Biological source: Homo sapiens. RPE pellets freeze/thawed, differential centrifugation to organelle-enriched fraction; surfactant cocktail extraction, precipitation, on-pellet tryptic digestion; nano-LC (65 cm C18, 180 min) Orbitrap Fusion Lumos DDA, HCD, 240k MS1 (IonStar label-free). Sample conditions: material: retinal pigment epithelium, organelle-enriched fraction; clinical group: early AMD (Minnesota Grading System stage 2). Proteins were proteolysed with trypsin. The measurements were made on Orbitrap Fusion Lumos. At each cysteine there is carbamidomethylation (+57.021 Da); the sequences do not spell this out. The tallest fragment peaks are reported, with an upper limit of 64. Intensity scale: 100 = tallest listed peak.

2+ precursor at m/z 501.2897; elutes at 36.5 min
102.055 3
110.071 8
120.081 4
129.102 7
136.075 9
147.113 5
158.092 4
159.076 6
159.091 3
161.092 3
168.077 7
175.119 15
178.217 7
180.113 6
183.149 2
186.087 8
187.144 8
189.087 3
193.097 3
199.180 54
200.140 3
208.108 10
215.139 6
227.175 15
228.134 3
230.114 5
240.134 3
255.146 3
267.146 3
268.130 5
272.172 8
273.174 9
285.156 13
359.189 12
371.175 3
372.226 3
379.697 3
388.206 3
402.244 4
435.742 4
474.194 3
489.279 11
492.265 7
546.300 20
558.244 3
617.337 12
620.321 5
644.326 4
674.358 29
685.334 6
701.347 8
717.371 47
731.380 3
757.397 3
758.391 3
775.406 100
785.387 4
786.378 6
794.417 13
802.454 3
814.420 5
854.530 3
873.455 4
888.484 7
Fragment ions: 175.119 -> y1, 402.244 -> y4, 489.279 -> y5, 546.300 -> y6, 617.337 -> y7, 674.358 -> y8, 775.406 -> y9, 388.206 -> y9 2+, 888.484 -> y10, 227.175 -> b2, 158.092 -> y1-NH3, 757.397 -> y9-H2O, 379.697 -> y9-NH3 2+, 435.742 -> y10-H2O 2+, 199.180 -> a2, 159.076 -> internal-TG, 186.087 -> internal-GAG, 187.144 -> internal-IT-CO, 215.139 -> internal-IT, 228.134 -> internal-GLG, 230.114 -> internal-TGA
Top candidate: LITGAGSGLGR
Assignment confidence: 99%
Molecular formula: C42H76N14O14
Monoisotopic mass: 1000.5665 Da
Neutral mass: 1000.565 Da
Peptide ends: one end was not made by the enzyme
Order not fixed by the main ion series: G8-G10